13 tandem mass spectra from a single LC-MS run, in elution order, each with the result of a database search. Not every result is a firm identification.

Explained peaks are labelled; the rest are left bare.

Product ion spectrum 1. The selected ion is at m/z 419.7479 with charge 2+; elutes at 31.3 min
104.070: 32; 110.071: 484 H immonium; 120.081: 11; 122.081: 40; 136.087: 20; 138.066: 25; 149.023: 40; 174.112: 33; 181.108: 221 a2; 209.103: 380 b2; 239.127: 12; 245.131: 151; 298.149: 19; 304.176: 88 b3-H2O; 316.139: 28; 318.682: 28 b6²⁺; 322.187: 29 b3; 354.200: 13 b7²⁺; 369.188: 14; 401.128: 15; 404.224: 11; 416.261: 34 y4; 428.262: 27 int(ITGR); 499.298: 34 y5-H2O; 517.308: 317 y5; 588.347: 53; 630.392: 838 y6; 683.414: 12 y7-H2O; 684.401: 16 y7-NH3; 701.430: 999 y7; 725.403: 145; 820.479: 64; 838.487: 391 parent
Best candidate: HAITGRAL (confidence 99%)
PTMs: none
Molecular formula: C36H63N13O10
Precursor mass error: -1.0 ppm
Bond coverage: 6 of 7
Species: Homo sapiens
Observed mass: 837.481 Da

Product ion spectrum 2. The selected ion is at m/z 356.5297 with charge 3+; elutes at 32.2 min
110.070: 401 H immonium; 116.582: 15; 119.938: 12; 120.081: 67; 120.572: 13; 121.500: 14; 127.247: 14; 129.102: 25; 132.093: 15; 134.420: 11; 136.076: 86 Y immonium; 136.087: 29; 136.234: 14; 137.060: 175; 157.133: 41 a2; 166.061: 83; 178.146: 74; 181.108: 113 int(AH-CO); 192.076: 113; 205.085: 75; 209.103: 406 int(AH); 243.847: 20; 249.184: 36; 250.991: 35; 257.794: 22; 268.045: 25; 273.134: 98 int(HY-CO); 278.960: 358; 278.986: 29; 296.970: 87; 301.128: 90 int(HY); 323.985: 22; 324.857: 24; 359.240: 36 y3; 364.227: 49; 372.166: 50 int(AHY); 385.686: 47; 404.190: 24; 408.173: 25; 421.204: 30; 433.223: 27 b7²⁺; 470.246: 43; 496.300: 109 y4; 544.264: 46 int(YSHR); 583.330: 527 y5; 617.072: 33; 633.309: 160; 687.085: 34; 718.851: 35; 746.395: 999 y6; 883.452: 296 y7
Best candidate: LAHYSHRAL (confidence 98%)
PTMs: none
Molecular formula: C48H74N16O12
Precursor mass error: +0.1 ppm
Bond coverage: 6 of 8
Species: Homo sapiens
Observed mass: 1066.567 Da

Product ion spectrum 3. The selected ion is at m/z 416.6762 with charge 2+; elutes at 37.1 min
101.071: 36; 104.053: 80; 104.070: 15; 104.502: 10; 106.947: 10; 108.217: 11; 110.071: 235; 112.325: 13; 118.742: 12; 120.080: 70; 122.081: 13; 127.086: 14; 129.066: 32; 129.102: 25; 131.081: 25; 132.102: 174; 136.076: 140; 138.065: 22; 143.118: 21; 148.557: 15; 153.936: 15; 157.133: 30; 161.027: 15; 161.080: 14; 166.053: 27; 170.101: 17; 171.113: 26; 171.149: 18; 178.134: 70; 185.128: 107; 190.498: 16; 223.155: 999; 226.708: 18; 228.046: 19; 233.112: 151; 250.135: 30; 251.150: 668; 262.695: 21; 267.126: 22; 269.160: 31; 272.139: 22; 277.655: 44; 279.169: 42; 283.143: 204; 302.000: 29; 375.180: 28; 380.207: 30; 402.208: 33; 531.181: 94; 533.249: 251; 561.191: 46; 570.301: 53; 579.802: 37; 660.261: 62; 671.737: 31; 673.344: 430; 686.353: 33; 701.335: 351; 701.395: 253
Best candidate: not identified
Observed mass: 831.338 Da

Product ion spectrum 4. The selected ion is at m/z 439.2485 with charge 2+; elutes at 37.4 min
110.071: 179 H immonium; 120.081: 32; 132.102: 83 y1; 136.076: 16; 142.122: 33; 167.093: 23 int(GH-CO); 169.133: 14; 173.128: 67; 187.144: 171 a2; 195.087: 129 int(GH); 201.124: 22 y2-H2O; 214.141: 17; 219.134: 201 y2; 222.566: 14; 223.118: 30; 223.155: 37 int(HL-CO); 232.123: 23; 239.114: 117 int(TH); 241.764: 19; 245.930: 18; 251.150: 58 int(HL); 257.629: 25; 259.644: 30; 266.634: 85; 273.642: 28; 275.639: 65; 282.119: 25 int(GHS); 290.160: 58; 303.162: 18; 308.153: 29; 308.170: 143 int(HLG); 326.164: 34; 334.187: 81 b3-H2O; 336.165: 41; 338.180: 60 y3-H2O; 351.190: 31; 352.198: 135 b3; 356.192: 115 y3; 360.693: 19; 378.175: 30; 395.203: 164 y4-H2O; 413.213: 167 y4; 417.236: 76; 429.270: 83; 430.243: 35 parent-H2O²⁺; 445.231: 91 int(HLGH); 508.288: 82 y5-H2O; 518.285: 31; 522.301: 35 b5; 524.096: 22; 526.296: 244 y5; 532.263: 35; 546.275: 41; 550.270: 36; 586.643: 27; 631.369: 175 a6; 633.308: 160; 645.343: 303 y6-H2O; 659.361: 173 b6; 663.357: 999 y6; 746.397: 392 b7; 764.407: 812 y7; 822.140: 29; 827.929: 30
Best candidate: ITHLGHSL (confidence 98%)
PTMs: none
Molecular formula: C39H64N12O11
Precursor mass error: +0.8 ppm
Bond coverage: 7 of 7
Species: Homo sapiens
Observed mass: 876.482 Da

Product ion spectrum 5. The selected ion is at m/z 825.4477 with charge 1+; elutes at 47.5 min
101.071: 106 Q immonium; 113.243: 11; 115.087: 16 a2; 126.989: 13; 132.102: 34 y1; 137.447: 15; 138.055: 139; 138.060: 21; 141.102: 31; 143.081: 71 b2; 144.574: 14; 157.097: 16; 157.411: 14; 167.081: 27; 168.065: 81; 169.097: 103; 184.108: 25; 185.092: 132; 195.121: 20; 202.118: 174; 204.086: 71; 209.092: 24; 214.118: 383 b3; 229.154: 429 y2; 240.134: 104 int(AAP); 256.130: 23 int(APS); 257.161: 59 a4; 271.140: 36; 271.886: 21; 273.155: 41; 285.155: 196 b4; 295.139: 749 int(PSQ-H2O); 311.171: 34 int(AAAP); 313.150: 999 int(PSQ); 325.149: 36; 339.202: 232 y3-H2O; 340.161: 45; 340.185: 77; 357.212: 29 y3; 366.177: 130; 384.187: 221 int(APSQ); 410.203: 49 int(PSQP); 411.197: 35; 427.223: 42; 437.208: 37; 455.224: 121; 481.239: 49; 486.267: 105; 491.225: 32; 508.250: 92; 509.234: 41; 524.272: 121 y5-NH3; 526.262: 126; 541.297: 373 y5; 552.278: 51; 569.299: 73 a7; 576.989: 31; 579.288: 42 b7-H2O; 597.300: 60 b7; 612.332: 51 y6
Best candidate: AAAAPSQPL (confidence 95%)
PTMs: none
Molecular formula: C36H60N10O12
Precursor mass error: +1.5 ppm
Bond coverage: 6 of 8
Species: Homo sapiens
Observed mass: 824.440 Da

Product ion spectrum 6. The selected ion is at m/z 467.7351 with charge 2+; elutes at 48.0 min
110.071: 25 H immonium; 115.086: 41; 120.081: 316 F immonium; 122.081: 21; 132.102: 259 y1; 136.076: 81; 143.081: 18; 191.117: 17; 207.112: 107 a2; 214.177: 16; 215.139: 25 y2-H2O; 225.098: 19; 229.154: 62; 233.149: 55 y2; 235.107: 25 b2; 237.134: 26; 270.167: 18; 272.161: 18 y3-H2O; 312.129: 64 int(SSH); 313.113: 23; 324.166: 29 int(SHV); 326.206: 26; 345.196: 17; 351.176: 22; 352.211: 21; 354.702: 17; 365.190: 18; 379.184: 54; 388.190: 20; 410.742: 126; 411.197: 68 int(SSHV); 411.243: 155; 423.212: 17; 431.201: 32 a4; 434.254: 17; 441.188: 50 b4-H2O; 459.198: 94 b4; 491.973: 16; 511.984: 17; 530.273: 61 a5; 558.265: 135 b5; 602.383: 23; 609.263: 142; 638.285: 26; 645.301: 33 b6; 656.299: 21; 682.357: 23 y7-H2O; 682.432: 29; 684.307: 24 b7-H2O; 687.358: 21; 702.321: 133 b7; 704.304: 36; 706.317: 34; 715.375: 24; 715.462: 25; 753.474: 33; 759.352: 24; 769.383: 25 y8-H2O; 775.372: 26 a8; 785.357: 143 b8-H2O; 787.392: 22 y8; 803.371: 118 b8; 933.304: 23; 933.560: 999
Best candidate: FSSHVSGTL (confidence 99%)
PTMs: none
Molecular formula: C41H63N11O14
Precursor mass error: +0.1 ppm
Bond coverage: 7 of 8
Species: Bos taurus
Observed mass: 933.456 Da

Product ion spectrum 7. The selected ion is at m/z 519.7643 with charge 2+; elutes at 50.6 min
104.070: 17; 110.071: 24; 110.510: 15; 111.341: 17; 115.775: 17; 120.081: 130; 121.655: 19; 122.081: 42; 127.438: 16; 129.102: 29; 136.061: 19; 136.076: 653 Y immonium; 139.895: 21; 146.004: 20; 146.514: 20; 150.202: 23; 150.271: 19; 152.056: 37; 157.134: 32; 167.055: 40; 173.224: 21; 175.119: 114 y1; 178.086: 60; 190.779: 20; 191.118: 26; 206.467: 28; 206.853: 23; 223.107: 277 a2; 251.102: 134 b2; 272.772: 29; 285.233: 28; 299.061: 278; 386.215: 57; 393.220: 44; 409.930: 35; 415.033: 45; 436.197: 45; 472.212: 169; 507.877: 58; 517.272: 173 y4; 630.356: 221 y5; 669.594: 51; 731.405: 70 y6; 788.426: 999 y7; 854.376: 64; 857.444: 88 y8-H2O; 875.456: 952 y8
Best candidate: YSGTLNLDR (confidence 98%)
PTMs: none
Molecular formula: C44H71N13O16
Precursor mass error: -0.1 ppm
Bond coverage: 6 of 8
Species: Homo sapiens
Observed mass: 1037.514 Da

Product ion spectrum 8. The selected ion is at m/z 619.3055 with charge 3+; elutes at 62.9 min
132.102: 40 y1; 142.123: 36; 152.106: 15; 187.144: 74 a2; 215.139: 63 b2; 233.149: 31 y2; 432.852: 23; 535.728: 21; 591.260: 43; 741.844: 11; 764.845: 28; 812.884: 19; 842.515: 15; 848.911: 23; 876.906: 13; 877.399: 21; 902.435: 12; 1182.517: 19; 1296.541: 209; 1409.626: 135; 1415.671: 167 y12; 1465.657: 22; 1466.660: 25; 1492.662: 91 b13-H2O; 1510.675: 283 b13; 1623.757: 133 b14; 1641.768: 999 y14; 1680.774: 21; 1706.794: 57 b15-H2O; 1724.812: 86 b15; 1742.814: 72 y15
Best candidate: LTPEPREDREGDDLTL (confidence 90%)
PTMs: none
Molecular formula: C77H126N22O31
Precursor mass error: -0.7 ppm
Bond coverage: 6 of 15
Species: Homo sapiens
Observed mass: 1854.895 Da

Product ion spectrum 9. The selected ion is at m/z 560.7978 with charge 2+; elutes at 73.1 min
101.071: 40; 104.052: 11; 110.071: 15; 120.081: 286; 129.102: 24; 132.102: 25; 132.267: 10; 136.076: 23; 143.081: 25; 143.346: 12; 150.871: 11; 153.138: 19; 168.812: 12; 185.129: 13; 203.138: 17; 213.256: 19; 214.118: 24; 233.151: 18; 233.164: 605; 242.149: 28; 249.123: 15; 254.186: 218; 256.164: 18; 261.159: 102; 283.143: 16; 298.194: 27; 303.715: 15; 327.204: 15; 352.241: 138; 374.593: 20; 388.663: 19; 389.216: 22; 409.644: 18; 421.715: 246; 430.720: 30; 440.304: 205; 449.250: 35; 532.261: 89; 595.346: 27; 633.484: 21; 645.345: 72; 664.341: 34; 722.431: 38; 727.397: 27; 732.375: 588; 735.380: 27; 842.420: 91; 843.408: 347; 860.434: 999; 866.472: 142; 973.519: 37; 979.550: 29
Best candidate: no peptide assigned
Observed mass: 1119.581 Da

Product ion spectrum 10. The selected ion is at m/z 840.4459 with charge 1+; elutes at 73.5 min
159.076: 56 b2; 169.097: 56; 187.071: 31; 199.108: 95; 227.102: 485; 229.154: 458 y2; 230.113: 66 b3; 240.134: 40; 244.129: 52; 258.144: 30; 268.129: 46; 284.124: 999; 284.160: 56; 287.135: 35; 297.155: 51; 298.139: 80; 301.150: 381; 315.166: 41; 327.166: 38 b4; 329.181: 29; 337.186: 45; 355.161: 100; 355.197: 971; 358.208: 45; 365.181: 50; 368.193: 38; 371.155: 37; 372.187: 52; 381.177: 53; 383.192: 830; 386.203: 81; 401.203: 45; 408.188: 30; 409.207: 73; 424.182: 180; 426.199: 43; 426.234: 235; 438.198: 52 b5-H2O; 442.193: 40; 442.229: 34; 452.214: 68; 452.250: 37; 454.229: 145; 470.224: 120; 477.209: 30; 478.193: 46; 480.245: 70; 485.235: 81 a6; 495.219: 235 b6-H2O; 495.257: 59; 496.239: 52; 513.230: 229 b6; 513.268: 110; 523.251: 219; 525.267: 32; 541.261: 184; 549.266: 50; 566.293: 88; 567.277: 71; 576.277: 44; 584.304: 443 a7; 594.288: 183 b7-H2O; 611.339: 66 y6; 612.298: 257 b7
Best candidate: SAAPEGVPL (confidence 90%)
PTMs: none
Molecular formula: C37H61N9O13
Precursor mass error: -0.3 ppm
Bond coverage: 5 of 8
Species: Homo sapiens
Observed mass: 839.439 Da

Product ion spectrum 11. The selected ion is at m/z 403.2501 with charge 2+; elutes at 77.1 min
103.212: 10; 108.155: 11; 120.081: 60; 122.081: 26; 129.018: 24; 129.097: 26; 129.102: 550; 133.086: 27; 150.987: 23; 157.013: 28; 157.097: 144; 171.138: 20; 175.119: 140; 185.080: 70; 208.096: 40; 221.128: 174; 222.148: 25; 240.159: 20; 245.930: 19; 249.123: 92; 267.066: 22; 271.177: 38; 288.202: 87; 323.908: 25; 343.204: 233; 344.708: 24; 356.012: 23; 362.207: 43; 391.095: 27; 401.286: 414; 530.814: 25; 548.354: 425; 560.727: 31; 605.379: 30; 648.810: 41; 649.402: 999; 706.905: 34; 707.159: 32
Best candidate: unknown
Observed mass: 804.486 Da

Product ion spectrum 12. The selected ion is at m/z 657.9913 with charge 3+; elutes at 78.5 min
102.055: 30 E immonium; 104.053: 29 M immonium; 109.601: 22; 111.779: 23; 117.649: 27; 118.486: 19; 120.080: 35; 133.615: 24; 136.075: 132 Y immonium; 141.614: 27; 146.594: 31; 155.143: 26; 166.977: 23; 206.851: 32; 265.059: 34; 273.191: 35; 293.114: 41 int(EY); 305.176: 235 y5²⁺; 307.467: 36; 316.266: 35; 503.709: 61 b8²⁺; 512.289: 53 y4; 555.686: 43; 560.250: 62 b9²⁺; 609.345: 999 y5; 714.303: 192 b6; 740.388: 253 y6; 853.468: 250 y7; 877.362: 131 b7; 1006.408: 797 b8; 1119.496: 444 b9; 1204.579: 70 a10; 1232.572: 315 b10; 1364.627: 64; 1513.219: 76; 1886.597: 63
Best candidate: RSPEDEYELLMPHRIS (confidence 90%)
PTMs: none
Molecular formula: C85H134N24O28S
Precursor mass error: +0.0 ppm
Bond coverage: 7 of 15
Species: Homo sapiens
Observed mass: 1970.952 Da

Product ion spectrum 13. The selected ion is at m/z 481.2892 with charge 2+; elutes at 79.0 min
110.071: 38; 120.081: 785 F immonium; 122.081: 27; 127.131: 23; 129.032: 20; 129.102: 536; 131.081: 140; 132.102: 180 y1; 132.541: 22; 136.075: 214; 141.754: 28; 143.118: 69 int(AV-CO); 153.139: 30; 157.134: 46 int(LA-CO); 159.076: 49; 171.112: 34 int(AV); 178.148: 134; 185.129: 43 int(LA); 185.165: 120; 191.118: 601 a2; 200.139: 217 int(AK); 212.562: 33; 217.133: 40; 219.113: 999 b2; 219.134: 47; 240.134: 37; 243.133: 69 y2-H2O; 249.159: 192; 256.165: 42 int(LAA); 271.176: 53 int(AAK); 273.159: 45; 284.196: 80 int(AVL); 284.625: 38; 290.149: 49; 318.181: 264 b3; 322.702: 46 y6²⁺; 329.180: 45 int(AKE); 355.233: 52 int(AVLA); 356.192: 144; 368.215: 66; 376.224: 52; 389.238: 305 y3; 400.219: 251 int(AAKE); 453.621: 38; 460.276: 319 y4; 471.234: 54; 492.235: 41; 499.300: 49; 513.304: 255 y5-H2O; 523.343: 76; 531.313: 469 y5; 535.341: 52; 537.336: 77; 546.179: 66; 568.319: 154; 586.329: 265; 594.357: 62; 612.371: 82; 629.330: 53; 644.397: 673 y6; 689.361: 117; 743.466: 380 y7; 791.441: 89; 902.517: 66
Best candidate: FAVLAAKEL (confidence 95%)
PTMs: none
Molecular formula: C46H76N10O12
Precursor mass error: -0.6 ppm
Bond coverage: 6 of 8
Species: Homo sapiens
Observed mass: 960.564 Da

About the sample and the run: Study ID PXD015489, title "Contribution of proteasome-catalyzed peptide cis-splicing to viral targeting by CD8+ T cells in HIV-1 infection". Biological source: Homo sapiens. Keep in mind that nobody digested this sample with a protease before measuring it. The measurements were made on Orbitrap Fusion Lumos.